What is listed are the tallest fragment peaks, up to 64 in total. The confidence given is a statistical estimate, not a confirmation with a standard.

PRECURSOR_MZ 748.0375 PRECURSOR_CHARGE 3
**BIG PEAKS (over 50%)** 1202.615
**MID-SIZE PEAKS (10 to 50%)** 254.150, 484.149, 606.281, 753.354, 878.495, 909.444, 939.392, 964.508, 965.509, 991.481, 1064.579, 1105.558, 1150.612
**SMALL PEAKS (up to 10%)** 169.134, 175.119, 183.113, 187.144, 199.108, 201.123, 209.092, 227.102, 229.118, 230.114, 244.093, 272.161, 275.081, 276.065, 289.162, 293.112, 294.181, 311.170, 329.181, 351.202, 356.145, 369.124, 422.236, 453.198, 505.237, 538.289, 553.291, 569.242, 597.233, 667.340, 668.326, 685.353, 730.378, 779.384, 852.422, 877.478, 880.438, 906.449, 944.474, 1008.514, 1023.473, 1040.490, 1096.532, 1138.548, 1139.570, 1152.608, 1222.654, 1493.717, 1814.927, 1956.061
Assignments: 1202.615: y11, 909.444: y8, 753.354: y6, 991.481: y9-NH3, 606.281: y5, 254.150: int PVG, 1105.558: y10, 685.353: b6, 356.145: int EPE, 1040.490: b9, 1023.473: b9-NH3, 505.237: y4, 244.093: int EN, 227.102: int EP, 289.162: y2, 175.119: y1, 667.340: b6-H2O, 351.202: int PPVG, 668.326: b6-NH3, 1008.514: y9, 852.422: y7, 553.291: y10++, 453.198: int PEEP, 294.181: int PPV, 209.092: int EP-H2O, 199.108: int EP-CO, 779.384: y14++
Proposed sequence: IVQNTEPEEPPVGVFTSENR - 0.99
Chemical formula: C97H152N26O35
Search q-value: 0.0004
Neutral mass: 2241.091 Da
Order not shown by the fragments: I1-E6, P7-E9, S17-E18

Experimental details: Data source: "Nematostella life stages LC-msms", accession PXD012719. The origin of the sample is Nematostella vectensis. Proteins were cut into peptides with trypsin. The instrument in this experiment was Q Exactive. The software merged each recognised isotope cluster into one peak at charge 1.